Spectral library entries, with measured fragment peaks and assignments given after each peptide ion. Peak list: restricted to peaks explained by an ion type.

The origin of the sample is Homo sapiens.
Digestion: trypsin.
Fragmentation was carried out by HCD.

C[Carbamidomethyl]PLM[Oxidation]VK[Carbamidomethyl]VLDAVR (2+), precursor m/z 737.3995
175.119[393] "y1"
230.097[173] "a2"
258.090[258] "b2"
345.224[764] "y3"
358.179[102] "int PLM[Oxidation]"
371.174[947] "b3"
454.210[191] "b4-CH4SO"
460.250[181] "y4"
518.207[246] "b4"
520.317[130] "y9-CH4SO²⁺"
552.316[135] "y9²⁺"
573.334[327] "y5"
576.860[221] "y10-CH4SO²⁺"
608.860[132] "y10²⁺"
617.275[121] "b5"
625.386[344] "y11-CH4SO²⁺"
657.384[376] "y11²⁺"
672.402[574] "y6"
705.400[999] "precursor-CH4SO²⁺"
728.398[195] "precursor-H2O²⁺"
728.891[396] "precursor-NH3²⁺"
857.521[829] "y7"
956.590[693] "y8"
1039.627[689] "y9-CH4SO"
1103.624[277] "y9"
1152.713[328] "y10-CH4SO"
1216.706[126] "y10"
P(correct): 90%

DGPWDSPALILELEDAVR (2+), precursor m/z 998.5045
155.082[38] "int GP"
159.091[92] "imm. W"
169.097[29] "int PA"
175.119[91] "y1"
256.146[120] "int PW-CO"
270.108[123] "b3"
282.180[29] "int PAL"
284.141[83] "int PW"
341.161[54] "int GPW"
345.224[121] "y3"
399.165[186] "int PWD"
428.193[104] "a4"
456.187[112] "b4"
460.253[47] "y4"
486.198[55] "int PWDS"
553.204[56] "b5-H2O"
571.214[51] "b5"
589.297[65] "y5"
640.234[73] "b6-H2O"
658.242[77] "b6"
702.379[120] "y6"
826.335[29] "b8"
831.421[157] "y7"
939.422[45] "b9"
944.503[347] "y8"
1057.587[276] "y9"
1170.668[167] "y10"
1241.718[110] "y11"
1338.763[999] "y12"
1425.795[422] "y13"
1522.806[32] "y14-H2O"
1540.820[300] "y14"
1726.911[66] "y15"
P(correct): 99%